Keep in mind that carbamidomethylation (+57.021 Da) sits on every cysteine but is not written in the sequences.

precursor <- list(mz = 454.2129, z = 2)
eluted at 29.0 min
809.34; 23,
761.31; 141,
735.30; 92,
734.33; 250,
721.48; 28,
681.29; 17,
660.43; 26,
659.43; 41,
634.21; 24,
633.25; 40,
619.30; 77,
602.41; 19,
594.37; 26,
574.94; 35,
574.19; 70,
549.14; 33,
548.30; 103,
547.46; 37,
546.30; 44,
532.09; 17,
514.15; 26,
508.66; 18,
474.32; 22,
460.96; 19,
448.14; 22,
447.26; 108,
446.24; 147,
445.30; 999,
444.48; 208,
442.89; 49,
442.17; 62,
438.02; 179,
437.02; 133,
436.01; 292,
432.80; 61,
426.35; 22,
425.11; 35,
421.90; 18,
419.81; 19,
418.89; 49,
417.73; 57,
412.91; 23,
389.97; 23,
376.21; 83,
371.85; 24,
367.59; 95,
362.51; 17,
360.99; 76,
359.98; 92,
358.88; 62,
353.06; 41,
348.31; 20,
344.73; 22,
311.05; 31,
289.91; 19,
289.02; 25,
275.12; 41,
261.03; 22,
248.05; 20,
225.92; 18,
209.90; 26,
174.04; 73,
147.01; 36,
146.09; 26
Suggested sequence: [+42.0106]-MDATATGAK
Conf.: firm, 99%
Other candidates: none found
Formula: C36H62N10O15S
Mass error: -0.5 ppm
Share of listed intensity explained: 52%
Cleavages seen: 7 of 8
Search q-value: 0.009
Precursor neutral mass: 906.411 Da
Stretches of unproven order: G7-A8
Peak labels: 147.01 = y1; 275.12 = y3; 376.21 = y4; 447.26 = y5; 548.30 = y6; 619.30 = y7; 734.33 = y8; 367.59 = y8++; 174.04 = b1; 289.02 = b2; 359.98 = b3; 633.25 = b6; 761.31 = b8; 514.15 = b5-H2O; 146.09 = a1; 261.03 = a2; 445.30 = parent-H2O++; 448.14 = y5 isotope; 549.14 = y6 isotope; 735.30 = y8 isotope

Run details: Enzymatic digestion was performed using trypsin. Fragmented by CID. MS2 resolution: low (0.5 m/z tolerance).